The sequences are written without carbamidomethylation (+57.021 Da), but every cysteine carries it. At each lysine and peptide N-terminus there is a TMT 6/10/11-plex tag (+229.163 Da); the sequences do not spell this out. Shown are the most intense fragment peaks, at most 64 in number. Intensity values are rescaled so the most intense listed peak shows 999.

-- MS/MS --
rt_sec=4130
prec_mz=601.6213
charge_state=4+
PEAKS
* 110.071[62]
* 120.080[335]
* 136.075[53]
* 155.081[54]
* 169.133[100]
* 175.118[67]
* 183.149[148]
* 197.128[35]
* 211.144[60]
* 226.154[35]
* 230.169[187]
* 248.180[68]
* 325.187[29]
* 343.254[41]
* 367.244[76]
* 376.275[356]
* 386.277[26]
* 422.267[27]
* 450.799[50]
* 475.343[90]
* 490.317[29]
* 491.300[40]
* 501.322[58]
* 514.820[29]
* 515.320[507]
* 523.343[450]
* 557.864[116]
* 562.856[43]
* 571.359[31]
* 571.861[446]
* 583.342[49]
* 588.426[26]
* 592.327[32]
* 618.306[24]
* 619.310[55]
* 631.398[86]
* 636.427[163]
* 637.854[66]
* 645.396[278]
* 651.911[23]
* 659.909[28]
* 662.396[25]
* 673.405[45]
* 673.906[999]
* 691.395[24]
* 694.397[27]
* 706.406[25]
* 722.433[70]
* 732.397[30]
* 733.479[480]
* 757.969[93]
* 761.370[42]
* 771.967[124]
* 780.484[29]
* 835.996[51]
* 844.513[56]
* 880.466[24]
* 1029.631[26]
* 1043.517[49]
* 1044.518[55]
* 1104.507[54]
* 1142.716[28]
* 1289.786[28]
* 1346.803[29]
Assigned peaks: 376.275 (y1+), 523.343 (y2+), 636.427 (y3+), 733.479 (y4+), 367.244 (y4++), 343.254 (b1+), 386.277 (b3++), 450.799 (b4++), 1029.631 (b5+), 515.320 (b5++), 1142.716 (b6+), 571.861 (b6++), 1289.786 (b7+), 645.396 (b7++), 1346.803 (b8+), 673.906 (b8++), 722.433 (b9++), 771.967 (b10++), 835.996 (b11++), 844.513 (y5-NH3+), 562.856 (b6-H2O++), 155.081 (int. GP), 169.133 (int. PV-CO), 183.149 (int. PL-CO), 197.128 (int. PV), 211.144 (int. PL), 325.187 (int. PVQ), 120.080 (immonium F), 230.169 (cleaved tag)
Proposed sequence: IAKEEIFGPVQPLFK
Probability: 99%
Modifications: only the fixed ones; Precursor mass error: +0.6 ppm; Backbone bonds with an ion: 13 of 14; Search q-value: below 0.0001; Protein match: Aldehyde dehydrogenase X, mitochondrial (Aldh1b1, Q9CZS1); Protein positions: 414-428; Taxon: Mus musculus; Neutral mass: 2402.456 Da; Stretches of unproven order: A2-K3

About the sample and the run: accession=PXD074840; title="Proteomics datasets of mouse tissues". Organism of origin: Mus musculus. The sample: strain: C57BL/6N; sex: male and female mixed in TMT set. Proteins were subjected to digestion with trypsin. Note that the data were acquired on Orbitrap Exploris 240 with HCD fragmentation.